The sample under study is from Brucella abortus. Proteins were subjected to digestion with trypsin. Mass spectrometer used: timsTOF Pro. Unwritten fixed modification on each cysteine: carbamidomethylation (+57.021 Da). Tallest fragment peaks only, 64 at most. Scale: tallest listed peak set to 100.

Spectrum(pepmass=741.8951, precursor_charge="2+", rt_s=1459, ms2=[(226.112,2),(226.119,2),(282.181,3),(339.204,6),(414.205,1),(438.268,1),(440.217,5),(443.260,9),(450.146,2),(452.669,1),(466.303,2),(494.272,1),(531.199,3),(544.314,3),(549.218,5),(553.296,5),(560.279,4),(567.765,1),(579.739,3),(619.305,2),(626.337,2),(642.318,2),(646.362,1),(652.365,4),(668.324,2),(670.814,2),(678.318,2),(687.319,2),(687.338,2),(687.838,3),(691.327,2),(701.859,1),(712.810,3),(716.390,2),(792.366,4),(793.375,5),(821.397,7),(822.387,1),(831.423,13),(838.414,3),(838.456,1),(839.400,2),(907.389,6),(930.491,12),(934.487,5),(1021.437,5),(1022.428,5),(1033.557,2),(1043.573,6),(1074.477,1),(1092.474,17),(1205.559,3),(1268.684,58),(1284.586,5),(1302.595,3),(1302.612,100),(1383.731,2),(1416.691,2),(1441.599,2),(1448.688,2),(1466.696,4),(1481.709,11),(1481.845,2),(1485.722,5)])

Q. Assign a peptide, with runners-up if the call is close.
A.
1. VDPQIVDATTPAQK (99%)

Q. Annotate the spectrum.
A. 339.204 -> internal-PQI; 438.268 -> internal-PQIV; 440.217 -> b4; 443.260 -> y4; 544.314 -> y5; 553.296 -> b5; 626.337 -> y12-17^2+; 652.365 -> b6; 716.390 -> y7; 821.397 -> b8-17; 831.423 -> y8; 838.414 -> b8; 930.491 -> y9; 1043.573 -> y10; 1268.684 -> y12; 1383.731 -> y13
Probably mixed in: MGCTVITTVGSNDK, 2+, precursor 741.85. Ions: 450.146 -> b4; 549.218 -> b5; 619.305 -> y6; 934.487 -> y9; 1033.557 -> y10